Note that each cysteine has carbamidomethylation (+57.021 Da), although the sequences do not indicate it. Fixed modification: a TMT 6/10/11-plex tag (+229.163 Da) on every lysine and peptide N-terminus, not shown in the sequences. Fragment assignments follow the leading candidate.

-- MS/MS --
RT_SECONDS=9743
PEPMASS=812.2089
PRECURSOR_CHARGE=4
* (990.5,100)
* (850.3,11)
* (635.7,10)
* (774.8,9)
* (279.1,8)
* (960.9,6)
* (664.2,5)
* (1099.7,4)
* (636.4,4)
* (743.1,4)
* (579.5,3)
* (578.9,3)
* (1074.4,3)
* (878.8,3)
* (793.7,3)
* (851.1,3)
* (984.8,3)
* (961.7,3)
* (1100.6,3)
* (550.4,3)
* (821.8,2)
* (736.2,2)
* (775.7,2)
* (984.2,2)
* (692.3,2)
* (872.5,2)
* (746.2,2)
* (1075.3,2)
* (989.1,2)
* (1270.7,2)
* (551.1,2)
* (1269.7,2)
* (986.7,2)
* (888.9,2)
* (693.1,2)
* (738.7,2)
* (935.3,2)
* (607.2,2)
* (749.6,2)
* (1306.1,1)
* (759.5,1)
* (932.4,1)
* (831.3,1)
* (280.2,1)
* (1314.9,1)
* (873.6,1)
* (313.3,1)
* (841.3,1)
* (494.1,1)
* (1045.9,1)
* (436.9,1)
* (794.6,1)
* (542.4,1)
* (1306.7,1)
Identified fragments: 279.1 (y2); 635.7 (b10^2); 736.2 (b13^2); 746.2 (y11^2); 774.8 (y12^2); 793.7 (b14^2); 850.3 (b15^2); 872.5 (b6); 873.6 (b6 iso1); 878.8 (b16^2); 960.9 (y16^2); 989.1 (y17^2); 1074.4 (y19^2); 1099.7 (b8); 1100.6 (b8 iso1)
Candidate sequences:
- TITDVINIGIGGSDLGPLMVTEALKPY: 0.99
Elemental formula: C141[13C]8H247N31[15N]2O44S
Error: +0.9 ppm
Share of listed intensity explained: 28%
Bond coverage: 9 of 26
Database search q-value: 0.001
Protein match: Glucose-6-phosphate isomerase (GPI, P06744)
Taxon: Homo sapiens
Observed mass: 3244.806 Da
Order taken from the database: T1-I6, N7-I8, G9-I10, G12-S13, P17-K25, P26-Y27

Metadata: The biological source of the sample is Homo sapiens. Sample conditions: fraction: 5. Proteolysis was carried out with trypsin. MS/MS on Orbitrap Fusion Lumos, fragmentation by CID. Expect fragment mass errors of up to 0.5 m/z.